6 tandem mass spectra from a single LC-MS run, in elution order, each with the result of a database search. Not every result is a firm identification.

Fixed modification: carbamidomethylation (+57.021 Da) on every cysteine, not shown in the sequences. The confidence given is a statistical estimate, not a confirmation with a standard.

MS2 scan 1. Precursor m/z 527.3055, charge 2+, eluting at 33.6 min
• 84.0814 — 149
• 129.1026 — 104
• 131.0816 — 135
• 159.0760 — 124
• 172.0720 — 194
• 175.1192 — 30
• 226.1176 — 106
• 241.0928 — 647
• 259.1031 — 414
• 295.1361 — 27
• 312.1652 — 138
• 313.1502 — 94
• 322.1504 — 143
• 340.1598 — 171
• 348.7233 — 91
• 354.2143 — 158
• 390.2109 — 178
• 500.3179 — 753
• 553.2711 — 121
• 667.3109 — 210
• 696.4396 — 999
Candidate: GNSVPVPQKK
Confidence: 0.90
Mass error: -1.3 ppm; Intensity explained: 76%; Order taken from the database: G1-N2, P5-V6, P7-K10
Ion assignments:
500.3179: y(4)+
696.4396: y(6)+
348.7233: y(6)++
172.0720: b(2)+
259.1031: b(3)+
129.1026: y(1)-H2O+
241.0928: b(3)-H2O+
340.1598: b(4)-H2O+
226.1176: int. PQ
354.2143: int. PQK
84.0814: immonium K-NH3

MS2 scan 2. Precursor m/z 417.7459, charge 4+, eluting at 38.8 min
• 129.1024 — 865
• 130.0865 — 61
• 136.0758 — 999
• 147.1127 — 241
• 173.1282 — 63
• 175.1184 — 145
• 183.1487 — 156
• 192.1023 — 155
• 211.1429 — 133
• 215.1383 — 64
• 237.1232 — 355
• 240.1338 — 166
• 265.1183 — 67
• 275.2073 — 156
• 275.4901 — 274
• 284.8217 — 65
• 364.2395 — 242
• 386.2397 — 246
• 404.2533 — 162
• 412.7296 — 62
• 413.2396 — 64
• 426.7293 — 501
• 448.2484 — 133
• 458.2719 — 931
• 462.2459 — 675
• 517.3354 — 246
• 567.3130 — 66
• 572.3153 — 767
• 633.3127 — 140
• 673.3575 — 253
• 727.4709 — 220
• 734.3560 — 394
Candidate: ELHKGAPHAPLIEKK
Confidence: 0.45
Next best: ELHKGAPHAPLLEKK (0.45)
Leucine and isoleucine cannot be told apart here.
Ion assignments (first sequence):
147.1127: y(1)+
275.2073: y(2)+
404.2533: y(3)+
517.3354: y(4)+
727.4709: y(6)+
364.2395: y(6)++
129.1024: y(1)-H2O+
130.0865: y(1)-NH3+
386.2397: y(3)-H2O+
426.7293: b(8)-H2O++
462.2459: b(9)-H2O++
567.3130: b(11)-H2O++
215.1383: a(2)+
413.2396: prec-H2O++++

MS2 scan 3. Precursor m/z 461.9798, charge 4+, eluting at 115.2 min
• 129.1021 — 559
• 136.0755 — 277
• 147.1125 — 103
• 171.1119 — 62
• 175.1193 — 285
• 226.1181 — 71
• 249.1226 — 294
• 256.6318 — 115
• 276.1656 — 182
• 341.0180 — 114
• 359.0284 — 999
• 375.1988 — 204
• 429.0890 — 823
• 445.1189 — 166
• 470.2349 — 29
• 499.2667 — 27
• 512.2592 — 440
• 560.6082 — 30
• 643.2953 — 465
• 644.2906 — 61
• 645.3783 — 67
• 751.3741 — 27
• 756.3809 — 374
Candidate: FEDKAGAEQIIMHAER
Confidence: 0.90
Mass error: +0.8 ppm; Intensity explained: 38%; Order taken from the database: F1-E8, Q9-I10, A14-E15
Ion assignments:
175.1193: y(1)+
375.1988: y(3)+
512.2592: y(4)+
256.6318: y(4)++
643.2953: y(5)+
756.3809: y(6)+
499.2667: y(8)++
249.1226: a(2)+

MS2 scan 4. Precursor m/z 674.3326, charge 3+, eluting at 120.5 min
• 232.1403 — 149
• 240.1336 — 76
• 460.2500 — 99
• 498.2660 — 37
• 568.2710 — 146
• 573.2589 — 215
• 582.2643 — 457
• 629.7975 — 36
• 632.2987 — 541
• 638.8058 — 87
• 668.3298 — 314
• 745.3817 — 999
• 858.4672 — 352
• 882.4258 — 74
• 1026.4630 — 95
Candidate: EKANHSEVMHIIGDVEGR
Confidence: 0.90
Mass error: -1.8 ppm; Intensity explained: 96%; Order taken from the database: E1-K2, A3-M9, G13-D14, V15-E16, G17-R18
Ion assignments:
232.1403: y(2)+
460.2500: y(4)+
632.2987: y(6)+
745.3817: y(7)+
858.4672: y(8)+
498.2660: y(9)++
882.4258: y(16)++
1026.4630: b(9)+
582.2643: b(10)++
638.8058: b(11)++
240.1336: b(2)-H2O+
573.2589: b(10)-H2O++
629.7975: b(11)-H2O++
668.3298: prec-H2O+++

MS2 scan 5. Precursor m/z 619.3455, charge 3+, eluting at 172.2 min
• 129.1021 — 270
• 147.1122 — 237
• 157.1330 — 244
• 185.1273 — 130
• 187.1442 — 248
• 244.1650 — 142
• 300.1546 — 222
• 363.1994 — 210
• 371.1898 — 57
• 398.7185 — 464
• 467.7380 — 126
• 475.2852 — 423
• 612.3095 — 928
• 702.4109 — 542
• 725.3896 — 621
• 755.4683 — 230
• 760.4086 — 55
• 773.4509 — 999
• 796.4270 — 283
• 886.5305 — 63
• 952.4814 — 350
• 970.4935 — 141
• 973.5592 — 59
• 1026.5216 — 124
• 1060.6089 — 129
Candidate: SRPAAELASSLANLGATVK
Confidence: 0.99
Mass error: -0.9 ppm; Intensity explained: 82%; Order taken from the database: S1-E6, N13-L14, G15-V18
Ion assignments:
147.1122: y(1)+
475.2852: y(5)+
702.4109: y(7)+
773.4509: y(8)+
886.5305: y(9)+
973.5592: y(10)+
612.3095: b(6)+
725.3896: b(7)+
363.1994: b(7)++
796.4270: b(8)+
398.7185: b(8)++
970.4935: b(10)+
129.1021: y(1)-H2O+
952.4814: b(10)-H2O+
157.1330: int. LA-CO
185.1273: int. LA

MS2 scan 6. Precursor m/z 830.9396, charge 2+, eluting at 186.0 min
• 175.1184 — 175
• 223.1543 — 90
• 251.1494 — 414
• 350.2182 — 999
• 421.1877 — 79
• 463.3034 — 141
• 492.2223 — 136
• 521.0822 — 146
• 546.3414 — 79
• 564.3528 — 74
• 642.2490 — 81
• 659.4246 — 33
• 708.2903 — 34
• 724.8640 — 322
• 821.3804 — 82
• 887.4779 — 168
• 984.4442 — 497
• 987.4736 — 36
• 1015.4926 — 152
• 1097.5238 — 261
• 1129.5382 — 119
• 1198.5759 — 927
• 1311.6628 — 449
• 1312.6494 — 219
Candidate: VLHLTIYLTDMADR
Confidence: 0.99
Mass error: -0.5 ppm; Intensity explained: 82%; Order taken from the database: V1-L2, T9-D10, M11-D13
Ion assignments:
175.1184: y(1)+
492.2223: y(4)+
708.2903: y(6)+
821.3804: y(7)+
984.4442: y(8)+
1097.5238: y(9)+
1198.5759: y(10)+
1311.6628: y(11)+
724.8640: y(12)++
350.2182: b(3)+
463.3034: b(4)+
564.3528: b(5)+
546.3414: b(5)-H2O+
659.4246: b(6)-H2O+
223.1543: int. LH-CO
251.1494: int. LH

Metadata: Taxonomy: Pseudomonas putida KT2440. Cells grown in M9 glucose + casamino acids to mid-log (OD580 ~1.0); whole-cell proteome trypsin digested; label-free LC-MS/MS on Agilent 1200 nanoLC with LTQ Orbitrap XL; MaxQuant/Perseus quantification. Experimental condition: strain: PaW85 (KT2440 isogenic); material: whole cells; genotype: truA deletion; medium: M9 glucose + casamino acids; time: mid-log phase. Enzyme: trypsin. Run on LTQ Orbitrap XL.